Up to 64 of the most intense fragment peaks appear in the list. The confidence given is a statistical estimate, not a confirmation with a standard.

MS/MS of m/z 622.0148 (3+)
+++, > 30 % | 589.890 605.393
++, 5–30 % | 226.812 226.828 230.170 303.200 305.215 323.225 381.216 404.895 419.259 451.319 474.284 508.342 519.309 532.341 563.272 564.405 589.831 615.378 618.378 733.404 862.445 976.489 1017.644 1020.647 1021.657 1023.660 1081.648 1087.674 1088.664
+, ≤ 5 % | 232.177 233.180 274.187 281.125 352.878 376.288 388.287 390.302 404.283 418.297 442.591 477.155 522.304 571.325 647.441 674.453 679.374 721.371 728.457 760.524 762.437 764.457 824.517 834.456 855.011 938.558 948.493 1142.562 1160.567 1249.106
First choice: [+304.2071]-VN[+0.9840]VDENPSVPGK[+304.2071] (prob. 99%)
PTMs: a TMTpro tag on the N-terminus, deamidation on N2 and a TMTpro tag on K12; Chemical formula: C69[13C]14H136N16[15N]4O27; Calculated mass: 1863.0235 Da; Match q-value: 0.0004; Source protein: Thioredoxin (B9G79_06925, A0A1Z3N778); Taxon: Bdellovibrio bacteriovorus; Neutral mass: 1863.023 Da; Order not fixed by the main ion series: P7-S8
Peak labels:
| m/z | ion |
|---|---|
| 451.32 | y1 |
| 508.34 | y2 |
| 605.39 | y3 |
| 303.20 | y3 2+ |
| 404.28 | b1 |
| 519.31 | b2 |
| 618.38 | b3 |
| 733.40 | b4 |
| 862.45 | b5 |
| 976.49 | b6 |
| 1160.57 | b8 |
| 1142.56 | b8-H2O |
| 376.29 | a1 |
| 834.46 | a5 |
| 948.49 | a6 |
| 305.22 | tag ion |

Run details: The protein sample was treated with trypsin for digestion. Instrument of acquisition: Orbitrap Fusion Lumos.